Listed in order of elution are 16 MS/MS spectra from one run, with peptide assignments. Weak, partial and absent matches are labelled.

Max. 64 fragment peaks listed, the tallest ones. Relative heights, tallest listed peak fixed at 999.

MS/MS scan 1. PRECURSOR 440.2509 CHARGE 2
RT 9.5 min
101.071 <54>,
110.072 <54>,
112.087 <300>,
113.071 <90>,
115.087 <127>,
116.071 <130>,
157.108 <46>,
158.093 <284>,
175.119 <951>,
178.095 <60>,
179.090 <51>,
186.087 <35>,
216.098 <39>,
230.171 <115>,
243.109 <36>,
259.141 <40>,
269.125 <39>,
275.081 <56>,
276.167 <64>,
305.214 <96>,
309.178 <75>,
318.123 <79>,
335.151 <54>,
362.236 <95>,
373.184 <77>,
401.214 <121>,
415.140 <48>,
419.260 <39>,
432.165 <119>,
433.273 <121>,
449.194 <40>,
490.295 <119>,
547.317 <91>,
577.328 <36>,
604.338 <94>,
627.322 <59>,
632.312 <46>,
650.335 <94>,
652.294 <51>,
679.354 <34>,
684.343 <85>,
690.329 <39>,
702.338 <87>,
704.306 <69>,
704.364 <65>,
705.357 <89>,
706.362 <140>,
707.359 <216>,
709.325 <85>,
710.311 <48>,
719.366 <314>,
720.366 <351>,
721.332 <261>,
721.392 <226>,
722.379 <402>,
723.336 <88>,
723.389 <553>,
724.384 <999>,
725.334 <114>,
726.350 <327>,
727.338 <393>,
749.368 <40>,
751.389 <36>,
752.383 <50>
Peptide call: not identified

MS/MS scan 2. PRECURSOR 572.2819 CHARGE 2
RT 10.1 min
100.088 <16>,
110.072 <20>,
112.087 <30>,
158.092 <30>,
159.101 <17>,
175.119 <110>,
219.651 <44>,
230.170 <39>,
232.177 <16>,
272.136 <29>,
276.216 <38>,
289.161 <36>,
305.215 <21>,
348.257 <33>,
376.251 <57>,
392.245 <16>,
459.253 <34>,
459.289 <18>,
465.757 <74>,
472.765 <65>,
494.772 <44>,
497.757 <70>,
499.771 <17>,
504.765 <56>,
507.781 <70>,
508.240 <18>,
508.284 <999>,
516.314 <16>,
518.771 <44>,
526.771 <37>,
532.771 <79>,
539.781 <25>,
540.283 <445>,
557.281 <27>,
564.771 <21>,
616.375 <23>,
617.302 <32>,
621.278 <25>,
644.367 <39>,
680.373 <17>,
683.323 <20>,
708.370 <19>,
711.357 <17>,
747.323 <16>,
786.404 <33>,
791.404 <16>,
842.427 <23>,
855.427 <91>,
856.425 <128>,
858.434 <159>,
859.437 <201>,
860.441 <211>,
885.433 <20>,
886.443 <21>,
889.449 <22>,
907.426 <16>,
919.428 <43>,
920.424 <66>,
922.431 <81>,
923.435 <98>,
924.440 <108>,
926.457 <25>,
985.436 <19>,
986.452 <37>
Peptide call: [TMTpro]-AM[Oxidation]GQM[Oxidation]NR (85%)
Bond coverage: 5 of 6
Fragment matches: {"R-NH3 immonium": 112.09, "y1-NH3": 158.09, "y1": 175.12, "y2-NH3": 272.14, "y2": 289.16, "cleaved tag": 305.22, "a1": 348.26, "b1": 376.25, "b2-CH4SO": 459.29, "b3-CH4SO": 516.31, "p-CH4SO(2+)": 540.28, "y5-CH4SO": 557.28, "y5": 621.28, "b4-CH4SO": 644.37, "a4": 680.37, "b4": 708.37, "b5-CH4SO": 791.40}

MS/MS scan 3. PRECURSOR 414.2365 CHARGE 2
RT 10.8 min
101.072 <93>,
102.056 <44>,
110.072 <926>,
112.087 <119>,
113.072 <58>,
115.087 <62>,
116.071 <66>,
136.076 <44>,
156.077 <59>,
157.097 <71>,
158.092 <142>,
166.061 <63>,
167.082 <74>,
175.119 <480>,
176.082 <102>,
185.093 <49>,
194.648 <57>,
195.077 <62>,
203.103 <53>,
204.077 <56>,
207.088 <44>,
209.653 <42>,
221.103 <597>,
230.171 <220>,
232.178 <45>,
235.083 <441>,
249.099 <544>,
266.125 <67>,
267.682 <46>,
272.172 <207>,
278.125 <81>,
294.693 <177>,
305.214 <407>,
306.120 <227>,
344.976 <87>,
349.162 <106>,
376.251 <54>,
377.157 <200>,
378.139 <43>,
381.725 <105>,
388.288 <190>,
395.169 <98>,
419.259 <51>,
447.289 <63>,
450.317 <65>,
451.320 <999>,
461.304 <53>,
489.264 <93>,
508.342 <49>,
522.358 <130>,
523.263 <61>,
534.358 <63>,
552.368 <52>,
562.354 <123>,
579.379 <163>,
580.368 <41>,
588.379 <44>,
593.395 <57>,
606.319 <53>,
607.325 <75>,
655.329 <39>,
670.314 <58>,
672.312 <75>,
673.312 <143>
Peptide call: unassigned

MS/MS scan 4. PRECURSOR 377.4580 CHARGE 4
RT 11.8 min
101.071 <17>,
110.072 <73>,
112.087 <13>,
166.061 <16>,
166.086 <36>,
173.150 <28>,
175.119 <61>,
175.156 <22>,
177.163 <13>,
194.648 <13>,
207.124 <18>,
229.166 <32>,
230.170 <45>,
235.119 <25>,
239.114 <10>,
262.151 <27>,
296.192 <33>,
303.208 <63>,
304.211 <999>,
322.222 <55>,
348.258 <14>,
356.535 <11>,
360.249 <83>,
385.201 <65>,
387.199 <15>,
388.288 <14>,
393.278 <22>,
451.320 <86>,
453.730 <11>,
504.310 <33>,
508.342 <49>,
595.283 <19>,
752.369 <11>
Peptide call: [TMTpro]-AQPHPERPDR (90%)
Bond coverage: 5 of 9
Fragment matches: {"Q immonium": 101.07, "H immonium": 110.07, "R-NH3 immonium": 112.09, "y1": 175.12, "a1": 348.26, "y6(2+)": 385.20, "y3": 387.20, "y7(2+)": 453.73, "b2": 504.31, "y6-NH3": 752.37}

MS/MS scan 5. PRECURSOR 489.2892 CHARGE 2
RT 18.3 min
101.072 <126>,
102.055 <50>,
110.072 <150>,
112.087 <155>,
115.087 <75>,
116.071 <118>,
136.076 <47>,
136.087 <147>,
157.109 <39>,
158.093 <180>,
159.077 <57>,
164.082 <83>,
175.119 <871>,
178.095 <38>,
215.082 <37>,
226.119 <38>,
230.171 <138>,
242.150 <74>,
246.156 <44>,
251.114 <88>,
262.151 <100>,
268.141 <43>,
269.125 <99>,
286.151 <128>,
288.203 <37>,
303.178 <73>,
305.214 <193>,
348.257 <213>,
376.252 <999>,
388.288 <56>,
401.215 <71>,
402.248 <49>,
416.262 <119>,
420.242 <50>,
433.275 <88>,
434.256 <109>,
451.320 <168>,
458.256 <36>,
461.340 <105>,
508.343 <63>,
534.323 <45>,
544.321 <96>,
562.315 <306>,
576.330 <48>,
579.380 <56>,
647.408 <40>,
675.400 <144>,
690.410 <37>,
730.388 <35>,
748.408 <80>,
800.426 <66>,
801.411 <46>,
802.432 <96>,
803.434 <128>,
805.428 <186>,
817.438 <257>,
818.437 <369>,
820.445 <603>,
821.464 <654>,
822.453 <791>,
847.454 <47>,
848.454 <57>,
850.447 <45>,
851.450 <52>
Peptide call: [TMTpro]-AAEVGAR (60%)
Fragment matches: {"E immonium": 102.06, "R-NH3 immonium": 112.09, "y1-H2O": 157.11, "y1-NH3": 158.09, "y1": 175.12, "y2": 246.16, "y3-NH3": 286.15, "y3": 303.18, "cleaved tag": 305.21, "a1": 348.26, "b1": 376.25, "y4": 402.25, "b3": 576.33, "a4": 647.41, "b4": 675.40}

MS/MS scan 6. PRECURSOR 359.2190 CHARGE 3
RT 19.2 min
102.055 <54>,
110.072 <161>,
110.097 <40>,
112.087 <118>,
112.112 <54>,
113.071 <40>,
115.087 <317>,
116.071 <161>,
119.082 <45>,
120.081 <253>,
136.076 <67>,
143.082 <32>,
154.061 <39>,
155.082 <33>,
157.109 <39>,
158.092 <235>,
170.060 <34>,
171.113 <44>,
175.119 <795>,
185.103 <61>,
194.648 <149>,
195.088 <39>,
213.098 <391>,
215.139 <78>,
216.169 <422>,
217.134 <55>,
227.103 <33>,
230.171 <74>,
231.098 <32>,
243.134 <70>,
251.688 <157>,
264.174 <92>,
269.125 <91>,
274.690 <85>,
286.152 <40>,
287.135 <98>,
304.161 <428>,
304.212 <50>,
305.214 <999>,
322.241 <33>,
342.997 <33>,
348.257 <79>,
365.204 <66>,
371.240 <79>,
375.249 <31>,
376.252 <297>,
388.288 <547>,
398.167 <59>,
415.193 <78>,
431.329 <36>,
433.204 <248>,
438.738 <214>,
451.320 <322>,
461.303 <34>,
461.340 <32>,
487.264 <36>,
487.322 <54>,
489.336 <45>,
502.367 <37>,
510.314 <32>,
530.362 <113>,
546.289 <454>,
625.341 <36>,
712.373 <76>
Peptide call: no peptide assigned

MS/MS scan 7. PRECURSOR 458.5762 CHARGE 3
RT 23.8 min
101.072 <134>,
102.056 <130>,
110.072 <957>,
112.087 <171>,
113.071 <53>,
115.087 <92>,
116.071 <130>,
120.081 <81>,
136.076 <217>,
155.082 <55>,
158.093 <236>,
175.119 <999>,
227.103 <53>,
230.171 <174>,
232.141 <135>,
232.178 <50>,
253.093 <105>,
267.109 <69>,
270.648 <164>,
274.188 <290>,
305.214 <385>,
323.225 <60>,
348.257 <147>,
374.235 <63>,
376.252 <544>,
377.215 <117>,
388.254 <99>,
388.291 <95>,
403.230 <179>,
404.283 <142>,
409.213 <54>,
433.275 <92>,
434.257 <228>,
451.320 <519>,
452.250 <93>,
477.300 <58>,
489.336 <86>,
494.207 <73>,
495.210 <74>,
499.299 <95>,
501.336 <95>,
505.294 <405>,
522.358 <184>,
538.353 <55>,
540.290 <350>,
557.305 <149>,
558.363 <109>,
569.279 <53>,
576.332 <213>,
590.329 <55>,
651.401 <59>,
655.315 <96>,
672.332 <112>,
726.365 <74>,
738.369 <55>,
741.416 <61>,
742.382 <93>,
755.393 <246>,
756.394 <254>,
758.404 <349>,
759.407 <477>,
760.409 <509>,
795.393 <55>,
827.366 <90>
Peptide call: [TMTpro]-EWVDHLDR (80%)
Fragment matches: {"E immonium": 102.06, "H immonium": 110.07, "R-NH3 immonium": 112.09, "y1-NH3": 158.09, "y1": 175.12, "y4(2+)": 270.65, "cleaved tag": 305.21, "y3": 403.23, "b1": 434.26, "y4": 540.29, "y5": 655.32}

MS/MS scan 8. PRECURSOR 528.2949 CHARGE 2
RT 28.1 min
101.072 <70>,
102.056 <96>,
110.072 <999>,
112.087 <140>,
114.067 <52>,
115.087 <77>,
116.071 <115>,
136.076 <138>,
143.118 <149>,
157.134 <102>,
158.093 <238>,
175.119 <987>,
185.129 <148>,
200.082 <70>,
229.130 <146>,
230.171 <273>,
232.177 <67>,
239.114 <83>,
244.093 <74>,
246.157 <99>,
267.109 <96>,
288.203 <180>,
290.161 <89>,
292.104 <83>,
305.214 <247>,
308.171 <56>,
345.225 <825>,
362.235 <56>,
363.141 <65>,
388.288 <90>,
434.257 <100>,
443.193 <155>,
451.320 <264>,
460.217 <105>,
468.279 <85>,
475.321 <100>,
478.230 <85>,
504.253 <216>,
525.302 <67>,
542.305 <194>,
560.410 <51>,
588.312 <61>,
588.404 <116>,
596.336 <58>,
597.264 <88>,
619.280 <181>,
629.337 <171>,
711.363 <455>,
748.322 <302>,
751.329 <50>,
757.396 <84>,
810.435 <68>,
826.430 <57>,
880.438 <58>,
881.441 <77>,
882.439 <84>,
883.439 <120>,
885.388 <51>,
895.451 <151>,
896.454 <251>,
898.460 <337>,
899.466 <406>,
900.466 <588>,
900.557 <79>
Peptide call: [TMTpro]-YGADVAR (85%)
Bond coverage: 6 of 6
Fragment matches: {"R-NH3 immonium": 112.09, "Y immonium": 136.08, "y1-NH3": 158.09, "y1": 175.12, "y2-NH3": 229.13, "int. GAD": 244.09, "y2": 246.16, "cleaved tag": 305.21, "y3": 345.23, "b1": 468.28, "b2": 525.30, "y6": 588.31, "b3": 596.34, "b4": 711.36, "b5": 810.44}

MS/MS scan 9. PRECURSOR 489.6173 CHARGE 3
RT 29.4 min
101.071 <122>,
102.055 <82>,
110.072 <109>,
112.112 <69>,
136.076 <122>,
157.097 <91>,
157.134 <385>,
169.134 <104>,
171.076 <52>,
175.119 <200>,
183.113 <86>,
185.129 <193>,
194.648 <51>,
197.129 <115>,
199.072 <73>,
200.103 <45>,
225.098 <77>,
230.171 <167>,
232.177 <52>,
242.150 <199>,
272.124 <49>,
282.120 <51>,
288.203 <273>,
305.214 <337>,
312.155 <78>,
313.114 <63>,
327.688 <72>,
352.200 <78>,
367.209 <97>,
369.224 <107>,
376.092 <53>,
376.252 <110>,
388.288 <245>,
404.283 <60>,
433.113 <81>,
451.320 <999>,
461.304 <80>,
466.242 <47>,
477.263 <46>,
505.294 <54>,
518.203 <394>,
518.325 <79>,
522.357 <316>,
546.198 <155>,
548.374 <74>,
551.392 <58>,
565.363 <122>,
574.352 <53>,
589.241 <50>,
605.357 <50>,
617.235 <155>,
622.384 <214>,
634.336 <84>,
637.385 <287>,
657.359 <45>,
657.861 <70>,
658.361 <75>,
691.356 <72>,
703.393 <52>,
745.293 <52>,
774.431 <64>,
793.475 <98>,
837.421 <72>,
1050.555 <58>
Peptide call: [TMTpro]-AEEPSTPK[TMTpro] (50%)
Fragment matches: {"E immonium": 102.06, "cleaved tag": 305.21, "b1": 376.25, "y1": 451.32, "b2": 505.29, "y2": 548.37, "b3": 634.34}

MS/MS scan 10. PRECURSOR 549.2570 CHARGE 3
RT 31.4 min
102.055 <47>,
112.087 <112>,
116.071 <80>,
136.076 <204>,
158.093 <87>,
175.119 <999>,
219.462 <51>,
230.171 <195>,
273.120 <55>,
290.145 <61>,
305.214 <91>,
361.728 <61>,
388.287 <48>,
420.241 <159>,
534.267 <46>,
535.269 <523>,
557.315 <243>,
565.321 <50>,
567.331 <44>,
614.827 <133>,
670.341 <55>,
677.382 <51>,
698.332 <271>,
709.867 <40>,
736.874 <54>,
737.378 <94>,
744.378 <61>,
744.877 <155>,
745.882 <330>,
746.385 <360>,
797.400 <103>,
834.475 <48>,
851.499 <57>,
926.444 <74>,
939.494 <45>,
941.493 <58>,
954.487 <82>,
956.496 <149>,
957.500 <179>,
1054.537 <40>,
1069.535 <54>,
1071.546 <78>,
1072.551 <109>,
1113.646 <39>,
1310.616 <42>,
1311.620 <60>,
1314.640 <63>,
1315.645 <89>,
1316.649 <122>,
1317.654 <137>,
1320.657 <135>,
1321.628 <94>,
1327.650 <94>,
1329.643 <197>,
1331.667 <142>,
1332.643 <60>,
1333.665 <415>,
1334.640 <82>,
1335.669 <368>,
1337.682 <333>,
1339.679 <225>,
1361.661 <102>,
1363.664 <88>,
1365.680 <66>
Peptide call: unidentified

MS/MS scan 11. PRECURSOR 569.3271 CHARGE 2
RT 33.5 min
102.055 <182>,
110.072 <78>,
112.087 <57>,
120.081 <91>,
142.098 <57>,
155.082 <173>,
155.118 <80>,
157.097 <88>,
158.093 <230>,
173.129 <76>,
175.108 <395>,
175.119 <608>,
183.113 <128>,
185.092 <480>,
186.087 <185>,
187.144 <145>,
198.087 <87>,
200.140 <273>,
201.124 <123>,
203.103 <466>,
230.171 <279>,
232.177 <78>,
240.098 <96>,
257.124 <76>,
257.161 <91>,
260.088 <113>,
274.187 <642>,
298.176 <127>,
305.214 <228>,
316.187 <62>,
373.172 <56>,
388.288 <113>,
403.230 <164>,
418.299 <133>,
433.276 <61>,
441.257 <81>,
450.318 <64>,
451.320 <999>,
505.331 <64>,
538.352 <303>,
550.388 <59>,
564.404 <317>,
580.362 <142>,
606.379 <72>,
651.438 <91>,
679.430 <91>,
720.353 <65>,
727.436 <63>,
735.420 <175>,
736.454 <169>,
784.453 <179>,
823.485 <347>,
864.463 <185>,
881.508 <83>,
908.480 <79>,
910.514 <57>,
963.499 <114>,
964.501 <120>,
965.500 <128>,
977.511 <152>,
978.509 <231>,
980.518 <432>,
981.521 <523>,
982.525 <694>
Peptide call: [TMTpro]-LSTEEVR (90%)
Bond coverage: 6 of 6
Fragment matches: {"E immonium": 102.06, "R-NH3 immonium": 112.09, "y1-NH3": 158.09, "y1": 175.12, "y2-NH3": 257.16, "y2": 274.19, "cleaved tag": 305.21, "y3": 403.23, "b1": 418.30, "b2": 505.33, "b3": 606.38, "y6": 720.35, "b4": 735.42, "b5": 864.46}

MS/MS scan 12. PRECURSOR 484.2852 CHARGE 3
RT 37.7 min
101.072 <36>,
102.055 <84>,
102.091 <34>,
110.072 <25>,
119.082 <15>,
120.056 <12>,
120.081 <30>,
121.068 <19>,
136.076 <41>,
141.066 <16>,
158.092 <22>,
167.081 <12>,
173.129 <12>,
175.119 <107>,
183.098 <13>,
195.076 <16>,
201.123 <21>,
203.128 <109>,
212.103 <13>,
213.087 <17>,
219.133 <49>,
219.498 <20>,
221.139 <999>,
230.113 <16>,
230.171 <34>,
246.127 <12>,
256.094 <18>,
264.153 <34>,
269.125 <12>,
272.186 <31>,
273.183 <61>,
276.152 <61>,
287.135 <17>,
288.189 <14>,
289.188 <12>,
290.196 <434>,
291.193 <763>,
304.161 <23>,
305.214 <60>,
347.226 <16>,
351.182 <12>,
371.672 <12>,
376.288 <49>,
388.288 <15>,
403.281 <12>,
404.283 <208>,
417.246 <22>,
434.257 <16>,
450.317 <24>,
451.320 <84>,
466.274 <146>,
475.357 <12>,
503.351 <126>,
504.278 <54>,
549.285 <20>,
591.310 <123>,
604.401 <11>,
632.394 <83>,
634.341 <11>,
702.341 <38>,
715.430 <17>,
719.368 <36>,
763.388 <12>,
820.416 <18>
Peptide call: unknown
Several fragments fit a peptide of similar m/z: [TMTpro]-VVETQSSLER, 3+, precursor 484.61. Ions: y1 175.12, y2 304.16, y3 417.25, b2 503.35, y4 504.28, y5 591.31, b3 632.39, y6 719.37, y7 820.42

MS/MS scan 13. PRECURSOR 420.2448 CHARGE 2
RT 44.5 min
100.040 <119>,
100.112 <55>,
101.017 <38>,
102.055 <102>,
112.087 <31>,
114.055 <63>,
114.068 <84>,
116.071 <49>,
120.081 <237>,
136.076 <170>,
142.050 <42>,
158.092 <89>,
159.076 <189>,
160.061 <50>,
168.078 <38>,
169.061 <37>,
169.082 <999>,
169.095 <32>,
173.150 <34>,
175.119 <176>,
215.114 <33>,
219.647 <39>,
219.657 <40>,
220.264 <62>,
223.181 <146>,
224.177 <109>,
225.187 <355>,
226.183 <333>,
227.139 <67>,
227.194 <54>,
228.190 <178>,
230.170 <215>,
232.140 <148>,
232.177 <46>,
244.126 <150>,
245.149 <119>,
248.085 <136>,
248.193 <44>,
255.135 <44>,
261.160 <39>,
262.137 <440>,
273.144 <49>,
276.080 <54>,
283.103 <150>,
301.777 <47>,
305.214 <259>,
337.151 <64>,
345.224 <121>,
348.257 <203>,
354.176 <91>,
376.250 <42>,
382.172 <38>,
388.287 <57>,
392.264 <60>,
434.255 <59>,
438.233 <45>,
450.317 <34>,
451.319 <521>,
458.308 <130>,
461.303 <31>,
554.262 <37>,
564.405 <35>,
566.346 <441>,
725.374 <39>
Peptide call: unknown

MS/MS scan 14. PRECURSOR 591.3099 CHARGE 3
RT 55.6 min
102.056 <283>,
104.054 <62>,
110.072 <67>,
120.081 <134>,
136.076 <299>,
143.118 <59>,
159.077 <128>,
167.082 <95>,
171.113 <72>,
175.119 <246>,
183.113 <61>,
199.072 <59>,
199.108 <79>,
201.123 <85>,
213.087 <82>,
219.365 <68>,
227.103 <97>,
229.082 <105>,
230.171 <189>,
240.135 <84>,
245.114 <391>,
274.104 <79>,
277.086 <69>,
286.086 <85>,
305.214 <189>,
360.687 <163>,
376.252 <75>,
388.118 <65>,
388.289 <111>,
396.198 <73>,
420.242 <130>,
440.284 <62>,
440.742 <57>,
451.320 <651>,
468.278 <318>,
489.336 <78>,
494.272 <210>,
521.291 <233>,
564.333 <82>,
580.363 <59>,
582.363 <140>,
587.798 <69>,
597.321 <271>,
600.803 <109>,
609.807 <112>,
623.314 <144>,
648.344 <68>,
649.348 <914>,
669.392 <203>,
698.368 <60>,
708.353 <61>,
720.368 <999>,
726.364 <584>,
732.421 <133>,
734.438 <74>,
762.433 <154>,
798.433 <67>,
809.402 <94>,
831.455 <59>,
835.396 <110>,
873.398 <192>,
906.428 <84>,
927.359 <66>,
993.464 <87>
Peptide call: unknown

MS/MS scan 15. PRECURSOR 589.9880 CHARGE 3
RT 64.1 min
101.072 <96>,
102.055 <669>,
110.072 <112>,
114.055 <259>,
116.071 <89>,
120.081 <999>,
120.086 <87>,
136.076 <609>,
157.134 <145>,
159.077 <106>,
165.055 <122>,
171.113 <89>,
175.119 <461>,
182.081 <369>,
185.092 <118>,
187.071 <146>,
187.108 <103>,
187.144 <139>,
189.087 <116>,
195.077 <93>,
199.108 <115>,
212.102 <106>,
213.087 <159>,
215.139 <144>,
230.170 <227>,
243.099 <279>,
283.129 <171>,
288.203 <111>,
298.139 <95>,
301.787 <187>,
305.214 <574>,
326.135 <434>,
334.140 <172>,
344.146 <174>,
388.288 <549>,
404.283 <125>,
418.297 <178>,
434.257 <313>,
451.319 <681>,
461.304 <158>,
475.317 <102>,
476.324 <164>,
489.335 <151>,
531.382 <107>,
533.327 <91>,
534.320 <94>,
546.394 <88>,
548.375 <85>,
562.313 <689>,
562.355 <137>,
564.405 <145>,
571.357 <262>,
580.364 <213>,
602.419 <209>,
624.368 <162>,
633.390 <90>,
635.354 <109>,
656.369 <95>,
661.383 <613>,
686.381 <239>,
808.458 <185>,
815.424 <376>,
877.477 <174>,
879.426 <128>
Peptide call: [Acetyl]-AETLK[TMTpro]EDSIM[Oxidation]IR (85%)
Bond coverage: 8 of 11
Fragment matches: {"E immonium": 102.06, "b1": 114.06, "y1": 175.12, "b2": 243.10, "y2": 288.20, "cleaved tag": 305.21, "b3-H2O": 326.14, "b3": 344.15, "y5-CH4SO": 571.36, "y8-CH4SO(2+)": 624.37, "y5": 635.35, "y8(2+)": 656.37, "y6-CH4SO": 686.38, "y7-CH4SO": 815.42, "y7": 879.43}

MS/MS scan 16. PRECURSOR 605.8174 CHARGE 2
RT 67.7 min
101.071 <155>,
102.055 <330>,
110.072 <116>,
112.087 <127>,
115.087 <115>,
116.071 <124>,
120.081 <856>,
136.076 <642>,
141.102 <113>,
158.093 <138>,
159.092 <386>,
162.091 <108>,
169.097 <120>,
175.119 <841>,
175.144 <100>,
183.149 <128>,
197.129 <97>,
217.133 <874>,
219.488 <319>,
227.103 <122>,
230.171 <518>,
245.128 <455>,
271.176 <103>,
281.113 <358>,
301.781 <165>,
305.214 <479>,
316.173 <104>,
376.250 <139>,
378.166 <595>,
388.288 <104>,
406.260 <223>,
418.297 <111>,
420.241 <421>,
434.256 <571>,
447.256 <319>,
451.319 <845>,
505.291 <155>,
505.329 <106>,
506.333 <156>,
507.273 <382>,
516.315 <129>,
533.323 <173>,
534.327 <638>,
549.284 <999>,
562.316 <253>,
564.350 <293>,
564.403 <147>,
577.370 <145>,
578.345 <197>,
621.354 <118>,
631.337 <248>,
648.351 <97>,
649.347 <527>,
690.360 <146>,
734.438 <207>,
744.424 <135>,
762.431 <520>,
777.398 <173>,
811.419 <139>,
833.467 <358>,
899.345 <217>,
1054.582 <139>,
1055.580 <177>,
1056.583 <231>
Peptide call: unknown

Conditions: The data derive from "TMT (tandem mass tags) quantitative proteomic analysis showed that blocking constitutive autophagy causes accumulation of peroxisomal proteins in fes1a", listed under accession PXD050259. Sample species: Arabidopsis thaliana. The sample: material: seedlings; medium: MS solid medium. enzyme=trypsin. Acquisition: HCD on Q Exactive HF.